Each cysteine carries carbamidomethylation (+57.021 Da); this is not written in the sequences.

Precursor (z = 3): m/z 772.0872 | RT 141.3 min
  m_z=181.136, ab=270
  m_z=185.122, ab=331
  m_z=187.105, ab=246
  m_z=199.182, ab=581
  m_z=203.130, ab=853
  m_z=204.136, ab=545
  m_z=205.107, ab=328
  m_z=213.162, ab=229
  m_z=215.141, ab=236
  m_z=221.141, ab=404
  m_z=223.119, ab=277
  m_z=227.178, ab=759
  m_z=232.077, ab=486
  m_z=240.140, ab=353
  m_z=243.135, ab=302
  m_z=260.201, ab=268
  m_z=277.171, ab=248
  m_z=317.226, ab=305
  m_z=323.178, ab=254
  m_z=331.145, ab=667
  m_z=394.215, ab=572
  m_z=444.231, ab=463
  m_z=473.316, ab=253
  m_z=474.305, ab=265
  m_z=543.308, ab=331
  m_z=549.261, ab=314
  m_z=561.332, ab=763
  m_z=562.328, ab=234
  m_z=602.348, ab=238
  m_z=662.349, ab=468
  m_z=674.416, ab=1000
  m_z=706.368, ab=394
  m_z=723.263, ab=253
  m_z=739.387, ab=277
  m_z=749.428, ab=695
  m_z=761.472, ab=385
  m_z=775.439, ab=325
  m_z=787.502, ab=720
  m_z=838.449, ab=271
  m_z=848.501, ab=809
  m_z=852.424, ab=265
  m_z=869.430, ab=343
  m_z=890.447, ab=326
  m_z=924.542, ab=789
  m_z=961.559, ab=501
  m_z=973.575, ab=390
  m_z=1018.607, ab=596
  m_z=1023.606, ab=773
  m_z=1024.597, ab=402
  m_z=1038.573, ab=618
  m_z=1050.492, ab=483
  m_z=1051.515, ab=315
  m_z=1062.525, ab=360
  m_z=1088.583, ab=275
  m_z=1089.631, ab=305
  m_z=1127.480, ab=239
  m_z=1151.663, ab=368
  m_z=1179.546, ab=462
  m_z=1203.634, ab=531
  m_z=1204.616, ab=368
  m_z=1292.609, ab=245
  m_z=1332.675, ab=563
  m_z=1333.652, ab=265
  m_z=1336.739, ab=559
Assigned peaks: 848.501 (y8), 227.178 (b2), 749.428 (y7), 199.182 (a2), 204.136 (y2), 961.559 (y9), 1062.525 (b9), 317.226 (y3), 1089.631 (y10), 473.316 (y5), 187.105 (y2-NH3), 602.348 (y6)
Candidate: IILPSYDMEYQIVFEGVIGK
Reliability: strong
Mods: none | Calculated monoisotopic mass: 2313.1967 Da | Bonds covered: 10 of 19 | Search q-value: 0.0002 | Taxon: Homo sapiens | Observed mass: 2313.240 Da

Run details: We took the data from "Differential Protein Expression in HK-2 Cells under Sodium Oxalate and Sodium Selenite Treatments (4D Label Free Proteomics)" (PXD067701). The sample derives from Homo sapiens. Conditions of this sample: strain: HK-2; material: cells. Protein cleavage by trypsin. Instrument: Q Exactive; fragmentation: HCD.